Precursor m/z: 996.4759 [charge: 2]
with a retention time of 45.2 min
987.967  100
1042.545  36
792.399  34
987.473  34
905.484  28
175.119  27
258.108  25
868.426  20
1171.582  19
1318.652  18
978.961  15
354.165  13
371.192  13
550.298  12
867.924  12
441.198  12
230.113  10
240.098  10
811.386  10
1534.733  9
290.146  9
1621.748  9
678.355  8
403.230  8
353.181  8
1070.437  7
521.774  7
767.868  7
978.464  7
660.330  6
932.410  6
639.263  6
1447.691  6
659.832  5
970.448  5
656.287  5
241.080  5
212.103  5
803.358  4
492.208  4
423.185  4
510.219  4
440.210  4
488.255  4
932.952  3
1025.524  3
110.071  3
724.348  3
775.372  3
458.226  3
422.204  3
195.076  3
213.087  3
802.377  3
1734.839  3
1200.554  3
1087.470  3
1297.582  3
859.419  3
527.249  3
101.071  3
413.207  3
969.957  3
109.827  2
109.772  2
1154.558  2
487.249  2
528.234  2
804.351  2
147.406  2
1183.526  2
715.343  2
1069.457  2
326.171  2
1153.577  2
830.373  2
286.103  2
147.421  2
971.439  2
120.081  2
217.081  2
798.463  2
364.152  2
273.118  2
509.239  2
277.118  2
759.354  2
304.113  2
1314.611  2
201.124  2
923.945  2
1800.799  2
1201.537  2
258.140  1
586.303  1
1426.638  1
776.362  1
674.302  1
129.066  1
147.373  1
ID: QELSSEFEHLNQFLDR
Certainty: near certain, 99%
Precursor error: -0.6 ppm
Matched intensity: 86%
Cleavages seen: 14 of 15
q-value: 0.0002
Observed mass: 1990.937 Da
Stretches of unproven order: Q1-E2
Explained peaks:
mz,ion
175.119,y1
290.146,y2
403.230,y3
550.298,y4
678.355,y5
792.399,y6
905.484,y7
1042.545,y8
521.774,y8^2
1171.582,y9
586.303,y9^2
1318.652,y10
659.832,y10^2
1447.691,y11
724.348,y11^2
1534.733,y12
767.868,y12^2
1621.748,y13
811.386,y13^2
1734.839,y14
867.924,y14^2
258.108,b2
371.192,b3
458.226,b4
674.302,b6
1087.470,b9
1200.554,b10
1314.611,b11
273.118,y2-NH3
775.372,y6-NH3
1025.524,y8-NH3
1153.577,y9-H2O
1154.558,y9-NH3
715.343,y11-H2O^2
759.354,y12-NH3^2
802.377,y13-H2O^2
859.419,y14-NH3^2
923.945,y15-NH3^2
240.098,b2-H2O
241.080,b2-NH3
353.181,b3-H2O
354.165,b3-NH3
440.210,b4-H2O
441.198,b4-NH3
527.249,b5-H2O
528.234,b5-NH3
656.287,b6-H2O
803.358,b7-H2O
804.351,b7-NH3
1069.457,b9-H2O
1070.437,b9-NH3
1183.526,b10-NH3
1297.582,b11-NH3
1800.799,b15-NH3
101.071,a1
230.113,a2
987.473,prec-H2O^2
987.967,prec-NH3^2
201.124,int. LS
217.081,int. SE
277.118,int. EF
286.103,int. SSE-H2O
304.113,int. SSE
364.152,int. SEF
110.071,immonium H
120.081,immonium F
660.330,y10^2 13C
776.362,y6-NH3 13C
868.426,y14^2 13C
1201.537,b10 13C

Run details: Measured on Orbitrap Fusion ETD (HCD). Source: synthetic peptides.